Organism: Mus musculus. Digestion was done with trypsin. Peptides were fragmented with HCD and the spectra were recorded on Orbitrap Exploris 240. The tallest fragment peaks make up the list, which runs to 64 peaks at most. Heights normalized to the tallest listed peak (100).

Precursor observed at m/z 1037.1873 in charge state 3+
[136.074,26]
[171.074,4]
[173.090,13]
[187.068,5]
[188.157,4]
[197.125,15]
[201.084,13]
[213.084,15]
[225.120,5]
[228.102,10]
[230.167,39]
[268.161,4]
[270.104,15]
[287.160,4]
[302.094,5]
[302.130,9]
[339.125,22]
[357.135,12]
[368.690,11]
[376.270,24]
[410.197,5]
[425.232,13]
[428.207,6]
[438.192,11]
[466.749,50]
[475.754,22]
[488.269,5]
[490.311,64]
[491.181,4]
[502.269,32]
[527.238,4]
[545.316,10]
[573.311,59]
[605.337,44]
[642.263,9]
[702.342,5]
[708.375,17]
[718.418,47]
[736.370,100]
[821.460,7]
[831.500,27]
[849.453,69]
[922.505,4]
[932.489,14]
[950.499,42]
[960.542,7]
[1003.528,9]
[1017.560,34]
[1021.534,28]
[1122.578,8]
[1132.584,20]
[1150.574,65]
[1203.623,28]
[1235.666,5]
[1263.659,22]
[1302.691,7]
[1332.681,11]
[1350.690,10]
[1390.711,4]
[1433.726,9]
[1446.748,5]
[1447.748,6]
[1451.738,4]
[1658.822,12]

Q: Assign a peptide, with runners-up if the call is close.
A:
1. (+229.16)-TGNAYLTAELSTPDGSVADGEILDNK(+229.16) 99%

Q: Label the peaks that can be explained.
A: 736.370 is b5; 849.453 is b6; 1150.574 is b9; 490.311 is y2; 573.311 is b4; 718.418 is y4; 605.337 is y3; 950.499 is b7; 230.167 is intact tag; 1017.560 is y7; 1021.534 is b8; 1203.623 is y9; 831.500 is y5; 136.074 is Imm-Y; 376.270 is y1; 1263.659 is b10; 1132.584 is y8; 708.375 is a5; 213.084 is PD internal; 270.104 is PDG internal; 932.489 is b7-H2O; 201.084 is AE internal; 173.090 is TA internal; 1658.822 is y14; 357.135 is PDGS internal; 1332.681 is b11-H2O; 545.316 is a4; 1350.690 is b11; 302.130 is TAE internal; 1433.726 is b12-H2O; 1003.528 is b8-H2O; 1122.578 is a9; 1302.691 is y10; 960.542 is y6; 821.460 is a6; 1447.748 is y12 13C; 302.094 is DGE internal; 1235.666 is a10; 187.068 is AD internal; 1446.748 is y12; 1451.738 is b12; 527.238 is PDGSVA internal; 922.505 is a7

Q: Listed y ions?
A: y1, y2, y3, y4, y5, y6, y7, y8, y9, y10, y12 and y14.